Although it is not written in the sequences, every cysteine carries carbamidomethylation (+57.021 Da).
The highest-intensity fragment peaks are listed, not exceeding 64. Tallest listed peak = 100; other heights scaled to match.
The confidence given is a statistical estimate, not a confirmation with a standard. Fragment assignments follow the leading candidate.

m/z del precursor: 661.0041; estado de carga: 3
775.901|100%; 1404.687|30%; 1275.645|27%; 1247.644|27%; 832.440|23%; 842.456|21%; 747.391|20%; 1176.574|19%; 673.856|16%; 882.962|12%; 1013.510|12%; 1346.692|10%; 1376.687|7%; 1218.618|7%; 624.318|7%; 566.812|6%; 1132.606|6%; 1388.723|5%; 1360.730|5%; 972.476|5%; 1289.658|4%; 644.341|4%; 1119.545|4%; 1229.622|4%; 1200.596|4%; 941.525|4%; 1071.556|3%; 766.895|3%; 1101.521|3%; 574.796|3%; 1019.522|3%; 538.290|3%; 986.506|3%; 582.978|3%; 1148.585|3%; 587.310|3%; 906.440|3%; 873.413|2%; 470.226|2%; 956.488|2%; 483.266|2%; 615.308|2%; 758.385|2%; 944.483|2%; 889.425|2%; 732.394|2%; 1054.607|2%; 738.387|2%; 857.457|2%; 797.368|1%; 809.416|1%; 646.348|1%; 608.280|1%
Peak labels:
mz,ion
538.290,y4
906.440,y7
1019.522,y8
1132.606,y9
566.812,y9++
1247.644,y10
624.318,y10++
747.391,y12++
775.901,y13++
832.440,y14++
882.962,y15++
1346.692,b12
673.856,b12++
889.425,y7-NH3
1229.622,y10-H2O
615.308,y10-H2O++
738.387,y12-H2O++
766.895,y13-H2O++
470.226,b5-H2O
944.483,b9-H2O
Likeliest peptide: ESTLGFVDLLRDD[Dehydrated]YVEK (45%); ESTLGFVDLLRD[Dehydrated]DYVEK (45%)
Protein: Ribulose bisphosphate carboxylase large chain (rbcL, O03042)
Location: 340-356
Protein's organism: Arabidopsis thaliana
Neutral mass: 1979.990 Da

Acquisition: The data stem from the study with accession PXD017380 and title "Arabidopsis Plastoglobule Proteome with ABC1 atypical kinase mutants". The sample analysed here came from Arabidopsis thaliana. Experimental condition: strain: Col-0; time: 2.5 weeks growth; medium: soil, 16 hour photoperiod. The peptides come from proteins digested with trypsin. Measured on Q Exactive.